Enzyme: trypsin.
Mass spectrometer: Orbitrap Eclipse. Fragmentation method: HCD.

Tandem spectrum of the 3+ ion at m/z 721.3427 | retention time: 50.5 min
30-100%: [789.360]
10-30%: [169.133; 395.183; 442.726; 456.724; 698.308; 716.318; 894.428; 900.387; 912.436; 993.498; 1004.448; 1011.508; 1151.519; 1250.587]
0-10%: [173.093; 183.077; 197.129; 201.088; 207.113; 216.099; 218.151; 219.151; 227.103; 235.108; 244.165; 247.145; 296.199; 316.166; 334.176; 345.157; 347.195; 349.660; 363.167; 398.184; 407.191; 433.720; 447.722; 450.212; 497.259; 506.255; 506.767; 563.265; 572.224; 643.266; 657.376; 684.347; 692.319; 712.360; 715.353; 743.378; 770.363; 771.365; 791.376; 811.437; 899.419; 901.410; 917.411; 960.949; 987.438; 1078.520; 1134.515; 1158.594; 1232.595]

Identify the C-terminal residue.
Lysine, symbol K.

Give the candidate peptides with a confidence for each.
EASDKGQPVVFSQPESEEAK
Reliability: very high
Also possible: none close

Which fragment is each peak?
169.133 (int(PV-CO)), 173.093 (a2), 183.077 (b2-H2O), 197.129 (int(PV)), 201.088 (b2), 207.113 (int(FS-CO)), 216.099 (int(SQ)), 218.151 (y2), 219.151 (int(VF-CO)), 227.103 (int(PE)), 235.108 (int(FS)), 247.145 (int(VF)), 316.166 (int(VFS-H2O)), 334.176 (int(VFS)), 345.157 (int(FSQ-H2O)), 347.195 (y3), 349.660 (b7-H2O++), 363.167 (int(FSQ)), 395.183 (y7++), 398.184 (b8-H2O++), 407.191 (b8++), 447.722 (b9-H2O++), 450.212 (y8-H2O++), 456.724 (b9++), 497.259 (b10-H2O++), 506.255 (b10++), 563.265 (y5), 692.319 (y6), 698.308 (b7-H2O), 715.353 (prec-H2O+++), 716.318 (b7), 771.365 (y7-H2O), 789.360 (y7), 791.376 (b15-H2O++), 894.428 (b9-H2O), 899.419 (y8-H2O), 900.387 (y8-NH3), 912.436 (b9), 917.411 (y8), 987.438 (y9-NH3), 993.498 (b10-H2O), 1004.448 (y9), 1011.508 (b10), 1134.515 (y10-NH3), 1151.519 (y10), 1158.594 (b11), 1232.595 (y11-H2O), 1250.587 (y11)

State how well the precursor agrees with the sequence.
Calculated m/z: 721.3464; error: -5.2 ppm.